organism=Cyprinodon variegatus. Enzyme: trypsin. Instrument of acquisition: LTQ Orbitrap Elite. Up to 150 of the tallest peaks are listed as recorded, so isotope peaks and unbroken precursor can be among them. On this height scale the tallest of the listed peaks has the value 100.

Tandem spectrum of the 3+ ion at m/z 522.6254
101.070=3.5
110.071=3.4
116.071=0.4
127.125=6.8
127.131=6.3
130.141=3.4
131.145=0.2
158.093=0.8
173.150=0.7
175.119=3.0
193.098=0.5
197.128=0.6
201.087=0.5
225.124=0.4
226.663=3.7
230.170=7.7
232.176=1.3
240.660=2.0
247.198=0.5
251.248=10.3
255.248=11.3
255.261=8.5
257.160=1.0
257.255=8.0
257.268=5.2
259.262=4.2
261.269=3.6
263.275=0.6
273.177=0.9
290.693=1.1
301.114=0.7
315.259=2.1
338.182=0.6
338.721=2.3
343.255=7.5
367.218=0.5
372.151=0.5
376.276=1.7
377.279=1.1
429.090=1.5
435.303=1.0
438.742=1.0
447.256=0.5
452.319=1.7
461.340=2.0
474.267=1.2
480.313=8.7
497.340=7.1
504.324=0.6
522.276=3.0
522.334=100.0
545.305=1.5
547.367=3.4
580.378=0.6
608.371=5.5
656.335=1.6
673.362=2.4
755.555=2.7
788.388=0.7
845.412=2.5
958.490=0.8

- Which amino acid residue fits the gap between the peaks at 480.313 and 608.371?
  The spacing of 128.058 matches glutamine (Q), whose residue mass is 128.059.

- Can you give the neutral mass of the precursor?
  With 1.00728 as the proton mass, (m/z − 1.00728) × 3 = 1564.854 Da.

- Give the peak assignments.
  101.07: imm Q
110.07: imm H
127.13: reporter ion
127.13: reporter ion
130.14: reporter ion
131.15: reporter ion
158.09: y1-NH3
175.12: y1
230.17: tag ion
240.66: b2 2+
257.16: y2-NH3
301.11: internal-GDQ
315.26: a1
343.26: b1
372.15: internal-GDQA
438.74: b6-NH3 2+
447.26: b6 2+
452.32: a2
474.27: y4
480.31: b2
545.31: y5
580.38: a3
608.37: b3
656.34: y6-NH3
673.36: y6
788.39: y7
845.41: y8
958.49: y9

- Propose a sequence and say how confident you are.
  [TMT6plex]-LHQLGDQAAEVR
Probability correct: 0.99
Also possible: none